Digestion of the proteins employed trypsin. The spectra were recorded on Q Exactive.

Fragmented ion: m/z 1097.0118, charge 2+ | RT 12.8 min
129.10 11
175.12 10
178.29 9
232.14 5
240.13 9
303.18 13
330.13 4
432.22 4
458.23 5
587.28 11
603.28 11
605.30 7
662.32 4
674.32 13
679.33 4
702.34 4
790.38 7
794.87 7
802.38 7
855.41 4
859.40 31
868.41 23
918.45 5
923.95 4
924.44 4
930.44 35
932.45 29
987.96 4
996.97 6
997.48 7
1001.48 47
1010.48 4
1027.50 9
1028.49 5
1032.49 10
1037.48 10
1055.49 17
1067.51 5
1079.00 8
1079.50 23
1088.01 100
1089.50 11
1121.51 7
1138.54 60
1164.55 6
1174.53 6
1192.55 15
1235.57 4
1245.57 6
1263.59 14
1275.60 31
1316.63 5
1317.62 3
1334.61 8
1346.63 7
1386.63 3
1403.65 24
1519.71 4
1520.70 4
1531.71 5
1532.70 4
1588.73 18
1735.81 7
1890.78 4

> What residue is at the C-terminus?
R, arginine.

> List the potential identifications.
{"EAEKFGQGAHHAAGQAGNEAGR": "99%"}

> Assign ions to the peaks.
parent-H2O++	1088.01
y12+	1138.54
y11+	1001.48
y10+	930.44
y13+	1275.60
y9+	859.40
y19++	932.45
y15+	1403.65
y18++	868.41
y17+	1588.73
b10+	1055.49
b11+	1192.55
b12+	1263.59
y7+	674.32
y3+	303.18
y6+	603.28
b5-H2O+	587.28
b10-H2O+	1037.48
y1+	175.12
y21++	1032.49
a10+	1027.50
b13+	1334.61
y17++	794.87
y14+	1346.63
b5+	605.30
y18+	1735.81
y12-NH3+	1121.51
y8+	802.38
b7+	790.38
b11-H2O+	1174.53
a11+	1164.55
b12-H2O+	1245.57
y20++	996.97
y2+	232.14
b13-H2O+	1316.63
b4+	458.23
b9+	918.45
y16+	1531.71
b6+	662.32
y19-NH3++	923.95
b15+	1519.71
y15++	702.34
y4+	432.22
b3+	330.13
y20-H2O++	987.96
b13-NH3+	1317.62
y15-NH3+	1386.63

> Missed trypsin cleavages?
Yes; the enzyme missed 1, after K4.